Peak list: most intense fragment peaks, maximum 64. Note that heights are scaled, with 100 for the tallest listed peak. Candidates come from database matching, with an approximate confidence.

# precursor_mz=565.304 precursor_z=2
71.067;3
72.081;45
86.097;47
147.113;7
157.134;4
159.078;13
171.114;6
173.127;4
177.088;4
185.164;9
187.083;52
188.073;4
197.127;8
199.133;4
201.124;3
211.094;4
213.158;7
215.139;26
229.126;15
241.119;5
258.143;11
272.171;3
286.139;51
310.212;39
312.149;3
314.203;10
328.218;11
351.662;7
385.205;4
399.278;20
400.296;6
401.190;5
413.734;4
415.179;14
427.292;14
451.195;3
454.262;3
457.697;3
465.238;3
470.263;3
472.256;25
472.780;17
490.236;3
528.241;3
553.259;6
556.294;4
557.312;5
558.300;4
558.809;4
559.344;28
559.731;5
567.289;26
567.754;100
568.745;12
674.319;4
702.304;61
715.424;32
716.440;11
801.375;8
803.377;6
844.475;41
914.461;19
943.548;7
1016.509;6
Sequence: DAVEGVPTTLK (confidence 98%)
PTMs: none | Elemental formula: C49H84N12O18 | Bonds covered: 5 of 10 | Observed mass: 1128.593 Da
Fragment annotation:
  72.08 V immonium
  86.10 L/I immonium
  147.11 y1
  159.08 a2
  258.14 a3
  286.14 b3
  385.21 int(VEGV)
  413.73 y8-18^2+
  415.18 b4
  553.26 b6-18
  556.29 precursor-18^2+
  559.34 y5
  715.42 y7
  844.48 y8
  943.55 y9

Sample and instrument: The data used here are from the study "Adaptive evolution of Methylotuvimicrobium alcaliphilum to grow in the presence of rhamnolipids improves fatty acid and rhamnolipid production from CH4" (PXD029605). The sample was taken from Methylotuvimicrobium alcaliphilum 20Z. The study asks how a Methylotuvimicrobium alcaliphilum strain adapted by laboratory evolution to tolerate rhamnolipids differs from its parent when grown on methane without rhamnolipids. The wild-type and adapted (DASS) strains were grown in triplicate in Pi medium under methane–air, and cells were harvested at 24 and 48 h for whole-proteome analysis. Proteomic results were combined with metabolite and fatty acid measurements. Sample details: material: cells; medium: Pi medium with methane. Proteolysis: trypsin. Instrument for these spectra: 6550 iFunnel Q-TOF LC/MS.